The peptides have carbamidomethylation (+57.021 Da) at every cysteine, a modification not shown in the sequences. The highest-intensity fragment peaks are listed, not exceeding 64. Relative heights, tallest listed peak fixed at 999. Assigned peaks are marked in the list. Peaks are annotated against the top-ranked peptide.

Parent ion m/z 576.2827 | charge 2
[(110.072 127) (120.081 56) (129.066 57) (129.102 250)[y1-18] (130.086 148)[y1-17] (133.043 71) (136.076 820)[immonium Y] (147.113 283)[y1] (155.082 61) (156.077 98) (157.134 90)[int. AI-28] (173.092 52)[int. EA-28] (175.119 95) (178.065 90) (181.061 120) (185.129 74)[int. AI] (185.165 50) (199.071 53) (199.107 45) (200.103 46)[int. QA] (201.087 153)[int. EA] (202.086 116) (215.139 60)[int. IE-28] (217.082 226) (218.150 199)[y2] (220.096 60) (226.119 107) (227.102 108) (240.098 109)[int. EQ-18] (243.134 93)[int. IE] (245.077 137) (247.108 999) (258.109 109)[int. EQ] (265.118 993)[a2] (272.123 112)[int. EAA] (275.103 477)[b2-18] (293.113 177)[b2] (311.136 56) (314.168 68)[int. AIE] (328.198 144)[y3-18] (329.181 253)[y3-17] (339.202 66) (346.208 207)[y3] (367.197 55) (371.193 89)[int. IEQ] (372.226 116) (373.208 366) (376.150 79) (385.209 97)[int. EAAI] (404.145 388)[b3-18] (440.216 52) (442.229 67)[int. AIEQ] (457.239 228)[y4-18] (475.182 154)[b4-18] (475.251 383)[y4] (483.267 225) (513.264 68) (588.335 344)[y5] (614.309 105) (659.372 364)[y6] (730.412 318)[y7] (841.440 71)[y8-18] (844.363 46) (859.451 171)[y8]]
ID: EYEAAIEQAK
Probability correct: 99%
Modifications: none | Molecular formula: C50H78N12O19 | Monoisotopic mass: 1150.5506 Da | Bond coverage: 8 of 9 | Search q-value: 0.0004 | Precursor neutral mass: 1150.551 Da | Order not fixed by the main ion series: E1-Y2

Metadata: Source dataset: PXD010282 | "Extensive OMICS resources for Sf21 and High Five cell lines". Species in the dataset: Spodoptera frugiperda and Trichoplusia ni. Conditions of this sample: strain: Sf21; material: cells; extract: tryptic peptides, high pH reversed-phase prefractionated; method: MaxQuant Andromeda peak list, HCD FTMS. The proteins had been digested by trypsin. Processing: isotope clusters collapsed and converted to charge 1; other peaks left as measured.